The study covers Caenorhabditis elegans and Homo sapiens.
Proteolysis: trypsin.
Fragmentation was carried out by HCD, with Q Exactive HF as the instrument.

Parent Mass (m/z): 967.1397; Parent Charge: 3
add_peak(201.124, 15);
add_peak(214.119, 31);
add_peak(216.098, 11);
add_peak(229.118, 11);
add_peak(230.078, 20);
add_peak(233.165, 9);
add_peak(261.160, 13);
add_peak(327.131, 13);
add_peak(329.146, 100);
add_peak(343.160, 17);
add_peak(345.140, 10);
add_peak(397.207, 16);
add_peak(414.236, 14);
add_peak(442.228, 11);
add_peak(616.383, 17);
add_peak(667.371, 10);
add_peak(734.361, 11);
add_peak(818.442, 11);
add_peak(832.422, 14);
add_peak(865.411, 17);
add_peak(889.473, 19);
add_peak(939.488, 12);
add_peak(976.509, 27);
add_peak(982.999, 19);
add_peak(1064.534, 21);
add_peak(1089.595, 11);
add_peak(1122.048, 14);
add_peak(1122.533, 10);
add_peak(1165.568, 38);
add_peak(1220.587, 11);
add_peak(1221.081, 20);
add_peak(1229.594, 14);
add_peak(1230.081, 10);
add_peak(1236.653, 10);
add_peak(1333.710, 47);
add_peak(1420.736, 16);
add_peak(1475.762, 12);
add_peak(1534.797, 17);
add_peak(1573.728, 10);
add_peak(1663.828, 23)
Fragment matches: 616.383 (y5); 818.442 (y7 +SD); 889.473 (y8 +A); 976.509 (y9 +S); 1089.595 (y10 +L); 1236.653 (y11 +F); 1333.710 (y12 +P); 667.371 (y12(2+)); 1420.736 (y13 +S); 1534.797 (y14 +N); 1663.828 (y15 +E); 832.422 (y15(2+)); 939.488 (y17(2+) +TI); 982.999 (y18(2+) +S); 1064.534 (y19(2+) +Y); 1122.048 (y20(2+) +D); 1165.568 (y21(2+) +S); 1229.594 (y22(2+) +Q); 214.119 (b2 +VN); 329.146 (b3 +D); 442.228 (b4 +L); 1220.587 (b22(2+)); 1221.081 (y22-17(2+)); 414.236 (a4); 201.124 (internal LS); 216.098 (internal QS); 229.118 (internal DL); 230.078 (internal ND); 233.165 (internal FL-28); 261.160 (internal FL); 343.160 (internal NDL)
First choice: VNDLQSDYSTIENSPFLSASDREALK, 99%
Mods: none | Chemical formula: C124H195N33O47 | Error: +3.1 ppm | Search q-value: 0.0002 | Protein match: ASC-1 (trip-4, G5EDK1) | Residues whose order the peaks leave open: V1-N2, T10-I11, S20-D21, E23-K26